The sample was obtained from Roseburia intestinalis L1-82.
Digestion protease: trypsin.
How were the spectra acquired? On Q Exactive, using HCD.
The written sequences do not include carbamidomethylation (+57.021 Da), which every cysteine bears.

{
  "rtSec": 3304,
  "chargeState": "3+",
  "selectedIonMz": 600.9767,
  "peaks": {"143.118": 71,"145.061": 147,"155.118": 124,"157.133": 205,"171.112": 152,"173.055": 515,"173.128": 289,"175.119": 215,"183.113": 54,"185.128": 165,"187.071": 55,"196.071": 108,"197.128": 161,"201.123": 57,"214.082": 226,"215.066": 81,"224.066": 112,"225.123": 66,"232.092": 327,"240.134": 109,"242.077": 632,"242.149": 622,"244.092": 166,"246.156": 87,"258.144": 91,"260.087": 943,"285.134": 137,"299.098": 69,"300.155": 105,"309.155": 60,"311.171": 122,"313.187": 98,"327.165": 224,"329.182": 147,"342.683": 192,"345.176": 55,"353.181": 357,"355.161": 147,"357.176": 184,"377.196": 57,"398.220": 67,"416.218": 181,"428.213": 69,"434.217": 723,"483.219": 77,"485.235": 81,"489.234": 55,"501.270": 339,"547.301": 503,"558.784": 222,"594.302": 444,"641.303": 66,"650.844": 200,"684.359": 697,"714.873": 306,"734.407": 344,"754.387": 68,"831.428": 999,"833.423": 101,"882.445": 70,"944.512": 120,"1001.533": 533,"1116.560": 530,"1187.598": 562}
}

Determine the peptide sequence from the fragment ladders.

The precursor sits at m/z 600.9767 with charge 3+, so the neutral mass is 1799.908 Da.

y series (read from the C-terminus; start 19.018, water plus a proton):
y1 175.119: +156.101 = R
y2 246.156: +71.037 = A
y3 377.196: +131.040 = M
y4 434.217: +57.021 = G
y5 547.301: +113.084 = L/I
y6 684.359: +137.058 = H
y7 831.428: +147.069 = F
y8 944.512: +113.084 = L/I
y9 1001.533: +57.021 = G
y10 1116.560: +115.027 = D
y11 1187.598: +71.038 = A
What is left from the last y ion to MH+: 613.32 = an unresolved gap

Starting from a proton (1.007), the b series reads from the N-terminus:
b2 173.055: +172.048 = a gap, perhaps D + G
b3 260.087: +87.032 = S

Joining the ladders at b 260.087 and y 1187.598: 354.24 = an unresolved gap

These steps get as far as [gap 172.048]S[gap 354.24]ADGLFHLGMAR, leaving the gaps open. I and L are not distinguished.

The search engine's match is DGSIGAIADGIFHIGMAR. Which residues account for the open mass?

The gap of 172.048 is DG, calculated 172.048.
The gap of 354.24 is IGAI, calculated 354.227.
Whole peptide: calculated 1799.899 Da, measured 1799.908.

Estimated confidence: 0.99
Peak assignments:
- y7, 831.428
- b3, 260.087
- y4, 434.217
- y6, 684.359
- b3-H2O, 242.077
- IGA internal, 242.149
- y11, 1187.598
- y9, 1001.533
- y10, 1116.560
- b2, 173.055
- y5, 547.301
- y11 2+, 594.302
- y9 2+, 501.270
- a3, 232.092
- y14 2+, 714.873
- SI-CO internal, 173.128
- y10 2+, 558.784
- y1, 175.119
- AI-CO internal, 157.133
- y12 2+, 650.844
- y6 2+, 342.683
- IADG internal, 357.176
- y7 2+, 416.218
- ADG internal, 244.092
- AI internal, 185.128
- IG internal, 171.112
- SIGA internal, 329.182
- b4-H2O, 355.161
- a2, 145.061
- FH internal, 285.134
- y8, 944.512
- GSI-H2O internal, 240.134
- IAD internal, 300.155
- GAIA internal, 313.187
- GSI internal, 258.144
- y2, 246.156
- b6-H2O, 483.219
- IG-CO internal, 143.118
- IFH internal, 398.220
- y3, 377.196
- SI internal, 201.123
- AD internal, 187.071
- SI-H2O internal, 183.113